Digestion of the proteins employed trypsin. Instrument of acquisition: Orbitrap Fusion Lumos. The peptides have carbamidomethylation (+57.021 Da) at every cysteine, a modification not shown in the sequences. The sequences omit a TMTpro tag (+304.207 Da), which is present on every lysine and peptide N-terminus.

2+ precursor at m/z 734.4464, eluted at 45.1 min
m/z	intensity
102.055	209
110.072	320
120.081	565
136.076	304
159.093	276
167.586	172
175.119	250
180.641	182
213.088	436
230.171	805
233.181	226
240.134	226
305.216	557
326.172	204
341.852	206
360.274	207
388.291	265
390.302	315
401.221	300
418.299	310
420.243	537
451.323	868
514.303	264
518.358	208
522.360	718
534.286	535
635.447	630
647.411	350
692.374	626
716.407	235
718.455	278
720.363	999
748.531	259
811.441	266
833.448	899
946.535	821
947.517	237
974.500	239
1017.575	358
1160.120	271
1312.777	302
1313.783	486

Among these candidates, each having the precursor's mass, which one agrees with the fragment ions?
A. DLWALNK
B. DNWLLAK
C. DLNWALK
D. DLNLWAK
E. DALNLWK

B - DNWLLAK. Per candidate, the matched b and y ions number 3 for A, 10 for B, 5 for C, 5 for D and 3 for E.

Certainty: 99%
Fragment ions: b3 at 720.363, b4 at 833.448, y1 at 451.323, b5 at 946.535, y2 at 522.360, y3 at 635.447, a3 at 692.374, cleaved tag at 305.216, b1 at 420.243, b2 at 534.286, b6 at 1017.575, W immonium at 159.093, y4 at 748.531